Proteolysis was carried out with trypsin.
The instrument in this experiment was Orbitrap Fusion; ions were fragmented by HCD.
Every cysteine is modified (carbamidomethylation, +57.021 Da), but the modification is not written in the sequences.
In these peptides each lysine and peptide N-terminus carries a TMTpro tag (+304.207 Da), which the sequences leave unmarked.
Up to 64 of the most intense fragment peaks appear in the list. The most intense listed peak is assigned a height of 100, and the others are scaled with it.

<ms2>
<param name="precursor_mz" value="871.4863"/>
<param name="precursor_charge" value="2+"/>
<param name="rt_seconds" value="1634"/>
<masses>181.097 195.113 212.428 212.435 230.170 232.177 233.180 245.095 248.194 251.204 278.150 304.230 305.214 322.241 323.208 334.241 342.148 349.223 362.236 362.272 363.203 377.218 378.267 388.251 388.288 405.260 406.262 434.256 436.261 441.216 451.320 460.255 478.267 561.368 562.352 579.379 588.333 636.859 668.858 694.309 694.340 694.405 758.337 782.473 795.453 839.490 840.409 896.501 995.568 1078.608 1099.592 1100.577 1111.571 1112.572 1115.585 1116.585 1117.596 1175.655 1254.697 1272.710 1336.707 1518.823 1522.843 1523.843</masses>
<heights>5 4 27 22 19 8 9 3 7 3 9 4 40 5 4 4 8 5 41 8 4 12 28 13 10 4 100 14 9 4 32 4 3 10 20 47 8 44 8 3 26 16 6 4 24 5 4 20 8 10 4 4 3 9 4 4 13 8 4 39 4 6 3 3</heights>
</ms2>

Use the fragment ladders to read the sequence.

From precursor m/z 871.4863 and charge 2+, the neutral mass comes to 1740.958 Da.

Start at 19.018 (water plus a proton) and follow the y series from the C-terminus:
y1 451.320: +432.302 = K(+304.21)
y2 579.379: +128.059 = Q
y3 694.405: +115.026 = D
y4 795.453: +101.048 = T
y5 896.501: +101.048 = T
y6 995.568: +99.067 = V
y(n) 1336.707: +341.139 = an unresolved gap
Remaining mass between the last y ion and MH+: 405.26 = T with the terminal +304.21

These steps get as far as T[gap 341.139]VTTDQK, leaving the gaps open.

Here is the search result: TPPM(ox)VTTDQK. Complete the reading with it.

PPM(ox) weighs 341.141, for the gap of 341.139.
The whole peptide comes to 1740.958 Da, against 1740.958 measured.

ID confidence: confident, 99%
Fragment ions: 305.214 [whole tag]; 342.148 [internal PPM(ox)]; 378.267 [a1]; 406.262 [b1]; 441.216 [internal PPM(ox)V]; 451.320 [y1]; 561.368 [y2-H2O]; 562.352 [y2-NH3]; 579.379 [y2]; 636.859 [y9-CH4SO(2+)]; 668.858 [y9(2+)]; 694.405 [y3]; 782.473 [b5-CH4SO]; 795.453 [y4]; 839.490 [precursor-CH4SO(2+)]; 896.501 [y5]; 995.568 [y6]; 1078.608 [y7-CH4SO]; 1099.592 [b8-CH4SO]; 1175.655 [y8-CH4SO]; 1272.710 [y9-CH4SO]; 1336.707 [y9]